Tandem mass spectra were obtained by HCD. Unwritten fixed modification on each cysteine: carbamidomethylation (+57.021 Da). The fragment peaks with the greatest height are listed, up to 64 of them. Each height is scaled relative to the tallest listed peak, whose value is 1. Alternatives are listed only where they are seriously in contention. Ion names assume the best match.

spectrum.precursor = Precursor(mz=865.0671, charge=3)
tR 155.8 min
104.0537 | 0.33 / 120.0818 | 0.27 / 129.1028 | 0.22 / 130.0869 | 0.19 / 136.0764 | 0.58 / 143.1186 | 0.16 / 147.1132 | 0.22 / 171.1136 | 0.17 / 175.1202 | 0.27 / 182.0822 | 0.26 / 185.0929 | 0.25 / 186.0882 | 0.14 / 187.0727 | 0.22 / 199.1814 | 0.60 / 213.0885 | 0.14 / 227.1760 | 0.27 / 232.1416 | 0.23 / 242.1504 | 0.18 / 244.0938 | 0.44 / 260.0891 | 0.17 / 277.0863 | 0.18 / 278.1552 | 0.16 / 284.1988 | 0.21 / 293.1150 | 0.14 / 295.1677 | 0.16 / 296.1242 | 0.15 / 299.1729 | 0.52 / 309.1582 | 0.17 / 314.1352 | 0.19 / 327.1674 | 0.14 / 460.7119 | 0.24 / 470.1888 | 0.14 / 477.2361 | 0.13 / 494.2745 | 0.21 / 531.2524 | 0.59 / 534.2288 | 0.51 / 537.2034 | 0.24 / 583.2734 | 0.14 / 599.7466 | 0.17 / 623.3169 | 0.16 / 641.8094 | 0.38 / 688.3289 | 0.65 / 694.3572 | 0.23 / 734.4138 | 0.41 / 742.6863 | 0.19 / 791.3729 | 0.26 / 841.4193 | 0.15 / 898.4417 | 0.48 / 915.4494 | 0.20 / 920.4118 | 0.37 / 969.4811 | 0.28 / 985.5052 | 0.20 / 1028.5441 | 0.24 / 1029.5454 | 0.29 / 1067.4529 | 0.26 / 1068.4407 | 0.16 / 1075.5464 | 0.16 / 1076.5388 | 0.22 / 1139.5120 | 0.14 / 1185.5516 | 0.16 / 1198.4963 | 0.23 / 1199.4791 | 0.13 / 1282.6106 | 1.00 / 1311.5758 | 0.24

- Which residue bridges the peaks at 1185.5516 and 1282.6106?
  The distance between the peaks is 97.0590, which fits the residue mass of proline (P), 97.0528.

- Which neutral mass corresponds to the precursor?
  2592.179 Da, found by subtracting 1.00728 from the m/z and multiplying the difference by 3.

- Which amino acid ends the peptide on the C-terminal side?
  Arginine (R)

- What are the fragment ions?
  175.1202 y1
232.1416 y2
494.2745 y4
623.3169 y5
694.3572 y6
841.4193 y7
898.4417 y8
969.4811 y9
1185.5516 y11
1282.6106 y12
641.8094 y12++
531.2524 b5
791.3729 b7
920.4118 b8
460.7119 b8++
1067.4529 b9
534.2288 b9++
1198.4963 b10
599.7466 b10++
1311.5758 b11
185.0929 internal-SP
277.0863 internal-EM(+15.99)
293.1150 internal-YE
296.1242 internal-PSE-H2O
314.1352 internal-PSE
537.2034 internal-PYEM(+15.99)
104.0537 imm. M
120.0818 imm. F
136.0764 imm. Y

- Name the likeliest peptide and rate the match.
  RDTASPYEM(+15.99)MLPSEAGFAEYVGR
Reliability: confident